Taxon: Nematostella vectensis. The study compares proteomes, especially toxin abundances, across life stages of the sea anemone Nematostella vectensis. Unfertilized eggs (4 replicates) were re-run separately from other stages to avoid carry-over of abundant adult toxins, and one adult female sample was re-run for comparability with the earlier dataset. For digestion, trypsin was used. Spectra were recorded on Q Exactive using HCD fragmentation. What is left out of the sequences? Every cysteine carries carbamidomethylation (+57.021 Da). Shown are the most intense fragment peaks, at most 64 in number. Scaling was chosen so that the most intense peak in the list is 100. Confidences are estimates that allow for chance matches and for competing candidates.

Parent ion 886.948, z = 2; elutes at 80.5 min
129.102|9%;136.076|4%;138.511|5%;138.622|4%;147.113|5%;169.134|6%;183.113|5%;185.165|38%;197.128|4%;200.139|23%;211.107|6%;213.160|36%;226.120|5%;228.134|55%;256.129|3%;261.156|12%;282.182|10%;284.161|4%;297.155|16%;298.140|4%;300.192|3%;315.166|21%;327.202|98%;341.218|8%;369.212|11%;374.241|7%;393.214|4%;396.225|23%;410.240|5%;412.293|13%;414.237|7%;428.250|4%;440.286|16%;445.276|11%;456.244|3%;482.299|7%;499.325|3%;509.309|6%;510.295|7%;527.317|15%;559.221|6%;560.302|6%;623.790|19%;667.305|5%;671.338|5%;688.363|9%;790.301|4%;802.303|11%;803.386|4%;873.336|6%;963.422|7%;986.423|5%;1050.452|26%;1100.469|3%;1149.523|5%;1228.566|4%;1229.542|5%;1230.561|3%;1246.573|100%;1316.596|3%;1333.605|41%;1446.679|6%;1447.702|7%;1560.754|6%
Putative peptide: VINLSPVSCDQDALNK
How sure: 99%
Other contenders: none in contention
PTMs: only the fixed ones | Elemental formula: C74H125N21O27S | Calculated monoisotopic mass: 1771.8774 Da | Matched intensity: 81% | From protein: Uncharacterized protein (NEMVEDRAFT_v1g221287, A7T2A4) | Protein positions: 827-842 | Observed mass: 1771.881 Da | Stretches of unproven order: V1-I2
What each peak is: y1-H2O = 129.102; y1 = 147.113; int(PV-CO) = 169.134; a2 = 185.165; int(PV) = 197.128; int(IN-CO) = 200.139; b2 = 213.160; int(IN) = 228.134; y2 = 261.156; int(SPV) = 284.161; int(NLS-H2O) = 297.155; int(NLS) = 315.166; b3 = 327.202; int(INL) = 341.218; y3 = 374.241; a4 = 412.293; y4-NH3 = 428.250; b4 = 440.286; y4 = 445.276; a5 = 499.325; b5-H2O = 509.309; b5-NH3 = 510.295; b5 = 527.317; int(PVSCD) = 559.221; y5 = 560.302; y11++ = 623.790; y12++ = 667.305; y6-NH3 = 671.338; y6 = 688.363; y7 = 803.386; y8 = 963.422; y9 = 1050.452; y10 = 1149.523; y11-H2O = 1228.566; y11-NH3 = 1229.542; y11 = 1246.573; y12 = 1333.605; y13 = 1446.679